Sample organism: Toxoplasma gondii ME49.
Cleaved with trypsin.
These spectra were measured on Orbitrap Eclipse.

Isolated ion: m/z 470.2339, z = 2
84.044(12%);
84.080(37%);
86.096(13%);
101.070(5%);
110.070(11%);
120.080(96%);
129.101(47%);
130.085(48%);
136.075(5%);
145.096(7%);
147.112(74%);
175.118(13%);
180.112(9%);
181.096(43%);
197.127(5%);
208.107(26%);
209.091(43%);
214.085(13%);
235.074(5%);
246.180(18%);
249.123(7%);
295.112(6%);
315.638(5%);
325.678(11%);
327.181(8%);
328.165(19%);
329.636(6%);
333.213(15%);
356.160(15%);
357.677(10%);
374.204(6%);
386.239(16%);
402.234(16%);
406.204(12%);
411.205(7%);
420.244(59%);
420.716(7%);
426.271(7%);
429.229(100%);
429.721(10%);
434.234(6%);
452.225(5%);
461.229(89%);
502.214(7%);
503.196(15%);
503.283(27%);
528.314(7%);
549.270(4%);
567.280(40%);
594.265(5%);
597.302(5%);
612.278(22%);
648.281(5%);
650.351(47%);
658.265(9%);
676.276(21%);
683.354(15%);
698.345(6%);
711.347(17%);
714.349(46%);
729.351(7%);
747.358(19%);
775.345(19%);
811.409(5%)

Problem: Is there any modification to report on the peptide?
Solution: Yes. Reportable: oxidation on M4.

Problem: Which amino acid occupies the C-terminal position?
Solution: Residue: lysine (K).

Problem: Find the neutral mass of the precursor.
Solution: 938.453 Da, which is the difference m/z − 1.00728 multiplied by 2.

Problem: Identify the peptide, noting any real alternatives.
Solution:
  QPFM(+15.99)SSVK | almost certain

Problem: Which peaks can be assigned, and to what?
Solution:
84.04: immonium Q-NH3
84.08: immonium K-NH3
101.07: a1
120.08: immonium F
129.10: y1-H2O
130.09: y1-NH3
147.11: y1
208.11: b2-H2O
209.09: b2-NH3
235.07: internal-M(+15.99)S
246.18: y2
295.11: internal-FM(+15.99)
325.68: y6-CH4SO²⁺
333.21: y3
356.16: b3-NH3
357.68: y6²⁺
374.20: y7-CH4SO²⁺
402.23: y4-H2O
406.20: y7²⁺
420.24: y4
461.23: p-H2O²⁺
502.21: b4-H2O
503.20: b4-NH3
503.28: y5-CH4SO
549.27: y5-H2O
567.28: y5
650.35: y6-CH4SO
676.28: b6-H2O
714.35: y6
729.35: b7-CH4SO
775.35: b7-H2O
811.41: y7

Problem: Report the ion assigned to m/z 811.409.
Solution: The identity of the m/z 811.409 peak is y7: the last 7 residues (PFMSSVK), charge 1+.

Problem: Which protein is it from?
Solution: Dense granule protein 3 (GRA3, B6KEU8), residues 193 to 200.